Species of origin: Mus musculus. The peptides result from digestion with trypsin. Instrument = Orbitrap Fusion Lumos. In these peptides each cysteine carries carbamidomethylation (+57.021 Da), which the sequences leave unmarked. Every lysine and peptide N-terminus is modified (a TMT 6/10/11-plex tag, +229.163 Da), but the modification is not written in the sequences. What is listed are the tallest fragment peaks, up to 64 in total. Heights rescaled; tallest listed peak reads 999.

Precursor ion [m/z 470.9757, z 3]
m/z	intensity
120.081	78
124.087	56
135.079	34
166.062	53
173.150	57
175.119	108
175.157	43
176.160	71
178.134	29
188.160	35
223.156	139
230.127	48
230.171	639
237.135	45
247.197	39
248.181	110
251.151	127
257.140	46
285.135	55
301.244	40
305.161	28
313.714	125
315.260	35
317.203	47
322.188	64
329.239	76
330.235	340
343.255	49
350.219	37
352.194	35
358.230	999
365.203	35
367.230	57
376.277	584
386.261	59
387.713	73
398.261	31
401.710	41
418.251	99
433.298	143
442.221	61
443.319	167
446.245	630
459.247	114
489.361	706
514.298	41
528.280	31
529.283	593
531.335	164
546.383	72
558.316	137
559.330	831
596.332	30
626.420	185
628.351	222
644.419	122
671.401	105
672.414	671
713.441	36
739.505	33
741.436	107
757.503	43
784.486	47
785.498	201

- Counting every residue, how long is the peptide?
  Peptide length = 8 residues.

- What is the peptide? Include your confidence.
  SELLLHLK, probability 99%

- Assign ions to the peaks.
  b3 at 559.33, y2 at 489.36, b4 at 672.41, whole tag at 230.17, b2 at 446.25, y1 at 376.28, b5 at 785.50, y3 at 626.42, a3 at 531.34, int(LH-CO) at 223.16, int(LH) at 251.15, y3++ at 313.71, a4 at 644.42, a2 at 418.25, b1 at 317.20, a5 at 757.50, y4 at 739.51

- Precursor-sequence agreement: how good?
  Computed m/z 470.9743, giving +2.9 ppm error.

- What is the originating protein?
  Ras association domain-containing protein 2 (Rassf2, Q8BMS9), residues 21 to 28.